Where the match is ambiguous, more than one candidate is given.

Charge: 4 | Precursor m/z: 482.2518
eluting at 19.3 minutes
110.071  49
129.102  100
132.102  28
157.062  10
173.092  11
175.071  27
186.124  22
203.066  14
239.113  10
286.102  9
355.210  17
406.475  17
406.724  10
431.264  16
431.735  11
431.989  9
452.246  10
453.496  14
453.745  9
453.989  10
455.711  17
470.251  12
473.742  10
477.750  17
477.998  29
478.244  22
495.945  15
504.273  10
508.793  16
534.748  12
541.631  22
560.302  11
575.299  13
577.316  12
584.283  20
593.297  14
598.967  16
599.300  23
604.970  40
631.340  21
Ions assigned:
- 110.071: immonium H
- 132.102: y1+
- 175.071: a2+
- 186.124: internal GK
- 203.066: b2+
- 239.113: internal TH
- 286.102: b3-H2O+
- 406.475: y15++++
- 406.724: y15++++ isotope
- 431.264: y4+
- 431.735: y16++++
- 431.989: y16++++ isotope
- 453.496: y17++++
- 453.745: y17++++ isotope
- 455.711: b8++
- 470.251: internal HGKF
- 477.750: precursor-H2O++++
- 477.998: precursor-NH3++++
- 495.945: y14+++
- 508.793: y10++
- 534.748: b10++
- 541.631: y15+++
- 560.302: y5+
- 577.316: y11++
- 584.283: b11++
- 598.967: b17+++
- 599.300: b17+++ isotope
- 631.340: y6+
Candidate: DSTHGKFHGTVKAENGKL [99%]
Mods: none
Elemental formula: C83H132N26O27
Theoretical neutral mass: 1924.9755 Da
Explained intensity: 65%
Cleavages seen: 12 of 17
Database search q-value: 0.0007
Observed mass: 1924.978 Da
Order taken from the database: G5-F7, G9-T10, N15-K17

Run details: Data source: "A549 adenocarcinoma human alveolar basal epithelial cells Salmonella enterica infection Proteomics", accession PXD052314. Organisms in this study: Escherichia coli and Homo sapiens. The peptides were not produced by a protease digestion step. Recorded with HCD fragmentation (instrument: Orbitrap Exploris 480).